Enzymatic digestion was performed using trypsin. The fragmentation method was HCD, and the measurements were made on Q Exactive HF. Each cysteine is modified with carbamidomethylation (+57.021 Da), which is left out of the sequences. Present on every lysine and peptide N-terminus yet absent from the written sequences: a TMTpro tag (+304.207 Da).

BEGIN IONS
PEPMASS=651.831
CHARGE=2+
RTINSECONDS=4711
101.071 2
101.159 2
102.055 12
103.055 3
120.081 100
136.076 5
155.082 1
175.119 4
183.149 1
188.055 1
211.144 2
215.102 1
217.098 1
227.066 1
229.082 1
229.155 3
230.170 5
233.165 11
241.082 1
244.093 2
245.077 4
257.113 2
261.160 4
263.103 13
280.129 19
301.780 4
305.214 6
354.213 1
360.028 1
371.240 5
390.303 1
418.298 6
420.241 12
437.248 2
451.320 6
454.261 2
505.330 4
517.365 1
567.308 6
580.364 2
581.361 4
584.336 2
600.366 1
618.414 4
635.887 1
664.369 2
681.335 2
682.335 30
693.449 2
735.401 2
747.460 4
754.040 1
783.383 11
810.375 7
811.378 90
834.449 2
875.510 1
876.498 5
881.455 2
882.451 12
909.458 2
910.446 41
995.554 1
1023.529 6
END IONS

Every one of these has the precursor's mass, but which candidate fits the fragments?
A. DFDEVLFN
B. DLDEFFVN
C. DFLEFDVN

A; DFDEVLFN. b and y ion matches: 7 for A, 1 for B and 2 for C.

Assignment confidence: 95%
Assignments:
ion	m/z
y2	280.129
b1	420.241
b2	567.308
b3	682.335
b4	811.378
b5	910.446
b6	1023.529
y2-NH3	263.103
a4	783.383
a5	882.451
DE-H2O internal	227.066
LF-CO internal	233.165
DE internal	245.077
LF internal	261.160
imm(E)	102.055
imm(F)	120.081
tag ion	305.214